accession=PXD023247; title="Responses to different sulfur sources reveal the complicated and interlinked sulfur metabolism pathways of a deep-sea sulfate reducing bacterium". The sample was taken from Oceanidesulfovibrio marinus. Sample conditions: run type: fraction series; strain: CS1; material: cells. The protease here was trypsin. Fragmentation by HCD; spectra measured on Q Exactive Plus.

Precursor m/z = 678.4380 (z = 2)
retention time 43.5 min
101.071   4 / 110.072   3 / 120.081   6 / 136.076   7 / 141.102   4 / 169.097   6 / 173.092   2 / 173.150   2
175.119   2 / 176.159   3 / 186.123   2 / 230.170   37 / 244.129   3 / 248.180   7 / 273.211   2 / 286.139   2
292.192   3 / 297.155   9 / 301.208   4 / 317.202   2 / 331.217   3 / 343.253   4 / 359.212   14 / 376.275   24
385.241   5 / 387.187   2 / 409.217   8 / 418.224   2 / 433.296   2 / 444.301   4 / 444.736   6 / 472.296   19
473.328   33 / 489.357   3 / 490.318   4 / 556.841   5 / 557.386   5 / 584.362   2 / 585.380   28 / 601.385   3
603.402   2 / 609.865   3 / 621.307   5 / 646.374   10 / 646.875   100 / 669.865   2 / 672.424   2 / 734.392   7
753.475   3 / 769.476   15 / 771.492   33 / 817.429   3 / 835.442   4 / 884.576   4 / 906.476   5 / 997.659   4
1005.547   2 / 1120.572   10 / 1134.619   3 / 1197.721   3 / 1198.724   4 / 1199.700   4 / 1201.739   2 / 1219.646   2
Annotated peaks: y1 +K[TMT6plex] 376.275, y2 +N 490.318, y3 +L 603.402, y5 +PA 771.492, y6 +L 884.576, y7 +L 997.659, b1 +[TMT6plex]-E 359.212, b2 +L 472.296, b3 +L 585.380, b5 +PA 753.475, a1 331.217, a2 444.301, a3 557.386, tag ion 230.170
Candidate peptides:
1) [TMT6plex]-ELLPALNK[TMT6plex] | 99%
Mods: a TMT 6/10/11-plex tag on the N-terminus and a TMT 6/10/11-plex tag on K8
Intensity explained: 36%
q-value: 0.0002
Protein's organism: Oceanidesulfovibrio marinus